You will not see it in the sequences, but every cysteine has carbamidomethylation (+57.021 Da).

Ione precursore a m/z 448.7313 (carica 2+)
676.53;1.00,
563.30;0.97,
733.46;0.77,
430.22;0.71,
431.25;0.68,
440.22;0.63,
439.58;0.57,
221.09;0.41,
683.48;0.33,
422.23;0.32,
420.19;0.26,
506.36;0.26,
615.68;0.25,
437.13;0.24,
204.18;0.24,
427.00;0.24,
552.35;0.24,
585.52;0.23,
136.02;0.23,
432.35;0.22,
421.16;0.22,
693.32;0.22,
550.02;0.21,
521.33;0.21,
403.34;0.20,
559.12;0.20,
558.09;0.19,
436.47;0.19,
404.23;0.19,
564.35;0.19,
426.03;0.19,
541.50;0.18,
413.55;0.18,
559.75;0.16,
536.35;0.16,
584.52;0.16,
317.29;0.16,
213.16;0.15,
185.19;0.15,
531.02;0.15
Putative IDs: none found
Measured neutral mass: 895.448 Da

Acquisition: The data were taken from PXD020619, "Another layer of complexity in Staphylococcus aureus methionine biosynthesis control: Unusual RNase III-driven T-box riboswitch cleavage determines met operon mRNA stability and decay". Material from Staphylococcus aureus subsp. aureus str. Newman was analysed. Conditions of this sample: strain: Newman; material: cells; medium: chemically defined medium without methionine; treatment: methionine addition after methionine deprivation; dose: 10 mM methionine; time: 60 min after methionine addition; method: Orbitrap Elite, label-free. Protein digestion was performed with trypsin. The experiment used CID for fragmentation. Low-resolution MS/MS; allow 0.5 m/z on fragment masses.